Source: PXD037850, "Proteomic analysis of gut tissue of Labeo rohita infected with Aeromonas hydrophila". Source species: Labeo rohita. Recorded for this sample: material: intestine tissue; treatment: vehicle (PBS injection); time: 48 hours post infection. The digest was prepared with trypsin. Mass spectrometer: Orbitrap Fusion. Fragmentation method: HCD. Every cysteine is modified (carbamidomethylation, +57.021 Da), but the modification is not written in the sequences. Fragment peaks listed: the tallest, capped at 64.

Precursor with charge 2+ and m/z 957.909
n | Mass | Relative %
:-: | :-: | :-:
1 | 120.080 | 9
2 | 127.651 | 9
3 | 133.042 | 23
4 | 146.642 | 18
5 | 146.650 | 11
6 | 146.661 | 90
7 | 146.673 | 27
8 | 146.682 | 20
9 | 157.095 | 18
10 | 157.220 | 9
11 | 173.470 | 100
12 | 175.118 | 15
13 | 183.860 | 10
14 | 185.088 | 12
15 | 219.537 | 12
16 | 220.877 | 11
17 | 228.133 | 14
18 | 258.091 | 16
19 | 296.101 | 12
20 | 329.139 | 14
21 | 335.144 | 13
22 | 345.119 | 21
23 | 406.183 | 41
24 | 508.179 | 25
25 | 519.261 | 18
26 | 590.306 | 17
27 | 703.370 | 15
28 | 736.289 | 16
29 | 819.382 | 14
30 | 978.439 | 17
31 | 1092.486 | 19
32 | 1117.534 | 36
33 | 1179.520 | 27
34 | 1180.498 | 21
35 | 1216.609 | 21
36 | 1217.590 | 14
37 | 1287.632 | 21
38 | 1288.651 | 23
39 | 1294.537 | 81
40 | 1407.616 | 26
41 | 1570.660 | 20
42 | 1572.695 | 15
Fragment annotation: 175.12 is y1 +R, 335.14 is y2 +C, 406.18 is y3 +A, 519.26 is y4 +I, 590.31 is y5 +A, 978.44 is y8 +CDL, 1092.49 is y9 +N, 1179.52 is y10 +S, 1294.54 is y11 +D, 1407.62 is y12 +I, 1570.66 is y13 +Y, 185.09 is b2 +SP, 345.12 is b3 +C, 508.18 is b4 +Y, 736.29 is b6 +ID, 157.10 is a2, 133.04 is imm C(cam)
Sequence: SPCYIDSNCDLAIACR
Probability: 0.99
Modified residues: only the fixed ones
Elemental formula: C77H123N23O28S3
Monoisotopic mass: 1913.8070 Da
Explained intensity: 42%
Cleavages seen: 12 of 15
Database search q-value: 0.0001
Precursor neutral mass: 1913.803 Da
Order not fixed by the main ion series: S1-P2, C9-L11